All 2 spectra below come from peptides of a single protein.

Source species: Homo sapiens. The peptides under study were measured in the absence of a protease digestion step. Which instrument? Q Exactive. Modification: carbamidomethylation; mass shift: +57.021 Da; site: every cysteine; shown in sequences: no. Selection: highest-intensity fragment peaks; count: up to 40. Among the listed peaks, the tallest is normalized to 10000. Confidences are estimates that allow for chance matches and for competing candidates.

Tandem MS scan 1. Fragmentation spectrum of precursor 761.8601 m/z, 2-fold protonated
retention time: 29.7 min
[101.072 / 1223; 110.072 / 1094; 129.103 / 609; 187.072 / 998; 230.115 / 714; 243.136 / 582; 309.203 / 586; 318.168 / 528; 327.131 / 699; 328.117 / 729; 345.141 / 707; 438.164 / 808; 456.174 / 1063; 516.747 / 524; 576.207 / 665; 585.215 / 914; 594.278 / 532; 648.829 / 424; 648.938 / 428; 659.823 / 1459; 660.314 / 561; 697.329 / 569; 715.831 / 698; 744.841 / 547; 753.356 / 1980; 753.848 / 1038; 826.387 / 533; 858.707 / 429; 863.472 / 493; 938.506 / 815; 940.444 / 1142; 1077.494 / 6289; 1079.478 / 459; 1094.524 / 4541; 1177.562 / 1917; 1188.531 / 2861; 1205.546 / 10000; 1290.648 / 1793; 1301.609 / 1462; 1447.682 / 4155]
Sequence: (pyro)-QDTQEKLNHQLEG (99%)
Labelled peaks:
[101.072 / 1223 (imm Q); 110.072 / 1094 (imm H); 129.103 / 609 (n/a); 187.072 / 998 (y2-H2O); 230.115 / 714 (internal TQ); 243.136 / 582 (internal LE); 309.203 / 586 (n/a); 318.168 / 528 (y3); 327.131 / 699 (internal DTQ-H2O); 328.117 / 729 (b3); 345.141 / 707 (internal DTQ); 438.164 / 808 (b4-H2O); 456.174 / 1063 (b4); 516.747 / 524 (n/a); 576.207 / 665 (n/a); 585.215 / 914 (b5); 594.278 / 532 (b10-H2O++); 648.829 / 424 (y11++); 648.938 / 428 (n/a); 659.823 / 1459 (b11++); 660.314 / 561 (n/a); 697.329 / 569 (y6); 715.831 / 698 (b12-NH3++); 744.841 / 547 (n/a); 753.356 / 1980 (precursor-NH3++); 753.848 / 1038 (n/a); 826.387 / 533 (b7); 858.707 / 429 (n/a); 863.472 / 493 (n/a); 938.506 / 815 (y8); 940.444 / 1142 (b8); 1077.494 / 6289 (b9); 1079.478 / 459 (n/a); 1094.524 / 4541 (n/a); 1177.562 / 1917 (a10); 1188.531 / 2861 (b10-NH3); 1205.546 / 10000 (b10); 1290.648 / 1793 (n/a); 1301.609 / 1462 (b11-NH3); 1447.682 / 4155 (b12)]

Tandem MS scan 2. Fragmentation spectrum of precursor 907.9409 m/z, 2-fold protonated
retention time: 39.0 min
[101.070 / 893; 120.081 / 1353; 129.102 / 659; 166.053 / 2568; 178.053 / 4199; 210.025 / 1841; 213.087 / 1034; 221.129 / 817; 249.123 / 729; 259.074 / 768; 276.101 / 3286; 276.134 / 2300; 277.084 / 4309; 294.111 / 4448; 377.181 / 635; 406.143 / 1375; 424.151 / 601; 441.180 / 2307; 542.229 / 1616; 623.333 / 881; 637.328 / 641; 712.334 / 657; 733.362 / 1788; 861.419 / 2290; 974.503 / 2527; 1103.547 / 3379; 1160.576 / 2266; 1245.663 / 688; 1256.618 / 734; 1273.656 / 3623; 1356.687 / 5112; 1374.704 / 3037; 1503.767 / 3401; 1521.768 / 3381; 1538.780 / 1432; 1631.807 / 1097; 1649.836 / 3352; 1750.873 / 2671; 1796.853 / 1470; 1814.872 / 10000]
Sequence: (pyro)-QEKLNHQLEGLTFQM(ox) (99%)
Labelled peaks:
[101.070 / 893 (imm Q); 120.081 / 1353 (imm F); 129.102 / 659 (n/a); 166.053 / 2568 (y1); 178.053 / 4199 (n/a); 210.025 / 1841 (n/a); 213.087 / 1034 (a2); 221.129 / 817 (internal TF-CO); 249.123 / 729 (internal TF); 259.074 / 768 (n/a); 276.101 / 3286 (y2-H2O); 276.134 / 2300 (internal FQ); 277.084 / 4309 (y2-NH3); 294.111 / 4448 (y2); 377.181 / 635 (y3-CH4SO); 406.143 / 1375 (n/a); 424.151 / 601 (y3-NH3); 441.180 / 2307 (y3); 542.229 / 1616 (y4); 623.333 / 881 (n/a); 637.328 / 641 (b11++); 712.334 / 657 (y6); 733.362 / 1788 (b6); 861.419 / 2290 (b7); 974.503 / 2527 (b8); 1103.547 / 3379 (b9); 1160.576 / 2266 (b10); 1245.663 / 688 (a11); 1256.618 / 734 (b11-NH3); 1273.656 / 3623 (b11); 1356.687 / 5112 (b12-H2O); 1374.704 / 3037 (b12); 1503.767 / 3401 (b13-H2O); 1521.768 / 3381 (b13); 1538.780 / 1432 (n/a); 1631.807 / 1097 (b14-H2O); 1649.836 / 3352 (b14); 1750.873 / 2671 (n/a); 1796.853 / 1470 (n/a); 1814.872 / 10000 (precursor)]

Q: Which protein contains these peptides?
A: Apolipoprotein A-IV (APOA4, P06727).

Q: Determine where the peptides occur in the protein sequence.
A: QDTQEKLNHQLEG (228-240), QEKLNHQLEGLTFQM (231-245).

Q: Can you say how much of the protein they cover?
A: They cover 18 of 396 residues (5%).